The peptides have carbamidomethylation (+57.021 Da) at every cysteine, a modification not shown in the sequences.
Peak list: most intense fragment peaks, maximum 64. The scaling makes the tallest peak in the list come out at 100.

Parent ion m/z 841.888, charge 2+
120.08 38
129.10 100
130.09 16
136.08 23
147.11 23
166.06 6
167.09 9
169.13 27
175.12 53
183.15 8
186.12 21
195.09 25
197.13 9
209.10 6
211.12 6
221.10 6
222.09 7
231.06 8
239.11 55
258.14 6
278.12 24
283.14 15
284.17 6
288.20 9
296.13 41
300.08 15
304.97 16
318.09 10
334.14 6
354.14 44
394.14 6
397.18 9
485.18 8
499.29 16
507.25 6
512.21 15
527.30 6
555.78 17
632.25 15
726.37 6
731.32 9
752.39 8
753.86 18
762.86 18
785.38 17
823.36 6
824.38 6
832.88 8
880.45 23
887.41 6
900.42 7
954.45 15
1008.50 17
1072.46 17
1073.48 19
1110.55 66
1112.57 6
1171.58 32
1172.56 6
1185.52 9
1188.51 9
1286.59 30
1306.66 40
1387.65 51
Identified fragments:
m/z 175.12: y1 +R
m/z 288.20: y2 +I
m/z 752.39: y6
m/z 880.45: y7 +Q
m/z 1008.50: y8 +Q
m/z 1171.58: y9 +Y
m/z 1286.59: y10 +D
m/z 1387.65: y11 +T
m/z 762.86: y12(2+) +H
m/z 296.13: b3 +SAH
m/z 397.18: b4 +T
m/z 512.21: b5 +D
m/z 753.86: y12-H2O(2+)
m/z 278.12: b3-H2O
m/z 832.88: p-H2O(2+)
m/z 354.14: internal-HTD
m/z 120.08: immonium F
m/z 136.08: immonium Y
Best match: SAHTDYQQTSEFIR
Est. probability: 99%
Molecular formula: C72H107N21O26
Calculated monoisotopic mass: 1681.7696 Da
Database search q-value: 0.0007
Cleavage: one end was not made by the enzyme

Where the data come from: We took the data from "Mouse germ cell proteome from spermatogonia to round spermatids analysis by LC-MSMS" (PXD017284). Source organism: Mus musculus. Sample details: material: male germ cells; fraction: fraction 1. Digestion enzyme: trypsin. Fragmentation: HCD; instrument: Q Exactive HF.